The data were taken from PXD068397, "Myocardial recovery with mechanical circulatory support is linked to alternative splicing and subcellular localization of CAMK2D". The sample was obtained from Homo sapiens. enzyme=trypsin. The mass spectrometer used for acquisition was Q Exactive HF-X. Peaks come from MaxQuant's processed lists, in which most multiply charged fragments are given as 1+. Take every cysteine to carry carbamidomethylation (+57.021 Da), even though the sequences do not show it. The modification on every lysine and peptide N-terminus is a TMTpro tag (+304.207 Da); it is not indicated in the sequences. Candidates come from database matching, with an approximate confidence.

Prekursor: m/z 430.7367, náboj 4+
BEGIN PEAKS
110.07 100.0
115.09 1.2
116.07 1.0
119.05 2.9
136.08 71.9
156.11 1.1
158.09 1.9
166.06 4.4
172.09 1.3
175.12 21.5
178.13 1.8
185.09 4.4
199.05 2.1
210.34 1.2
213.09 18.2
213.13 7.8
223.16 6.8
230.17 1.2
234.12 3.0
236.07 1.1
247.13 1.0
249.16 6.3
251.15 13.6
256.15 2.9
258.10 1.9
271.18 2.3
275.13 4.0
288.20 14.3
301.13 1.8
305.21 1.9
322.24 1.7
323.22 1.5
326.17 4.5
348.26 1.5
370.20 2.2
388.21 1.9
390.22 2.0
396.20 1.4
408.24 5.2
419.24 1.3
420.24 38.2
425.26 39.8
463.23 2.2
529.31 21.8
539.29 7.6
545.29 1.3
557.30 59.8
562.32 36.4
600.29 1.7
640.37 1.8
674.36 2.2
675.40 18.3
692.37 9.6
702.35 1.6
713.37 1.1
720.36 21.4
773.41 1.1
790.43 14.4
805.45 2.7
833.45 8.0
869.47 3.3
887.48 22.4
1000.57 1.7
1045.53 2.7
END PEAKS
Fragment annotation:
* 110.07 = imm(H)
* 136.08 = imm(Y)
* 158.09 = y(1)-NH3
* 175.12 = y(1)
* 185.09 = internal PD-CO
* 213.09 = internal PD
* 213.13 = y(3)++
* 223.16 = internal LH-CO
* 247.13 = internal HH-CO
* 251.15 = internal LH
* 271.18 = y(2)-NH3
* 275.13 = internal HH
* 288.20 = y(2)
* 301.13 = internal HY
* 305.21 = whole tag
* 326.17 = internal LPD
* 388.21 = internal LHH
* 408.24 = y(3)-NH3
* 420.24 = b(1)
* 425.26 = y(3)
* 463.23 = internal PDLH
* 529.31 = a(2)
* 539.29 = b(2)-H2O
* 545.29 = y(4)-NH3
* 557.30 = b(2)
* 562.32 = y(4)
* 600.29 = internal PDLHH
* 675.40 = y(5)
* 692.37 = a(3)
* 702.35 = b(3)-H2O
* 713.37 = internal PDLHHL
* 720.36 = b(3)
* 773.41 = b(10)++
* 790.43 = y(6)
* 805.45 = a(4)
* 833.45 = b(4)
* 869.47 = y(7)-H2O
* 887.48 = y(7)
* 1000.57 = y(8)
* 1045.53 = b(6)
Likeliest peptide: DHYLPDLHHLR
Conf.: 99%
PTMs: only the fixed ones | Error: -0.0 ppm | Share of listed intensity explained: 92% | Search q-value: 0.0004 | Source protein: Laminin subunit alpha-5 (LAMA5, O15230) | Neutral mass: 1718.918 Da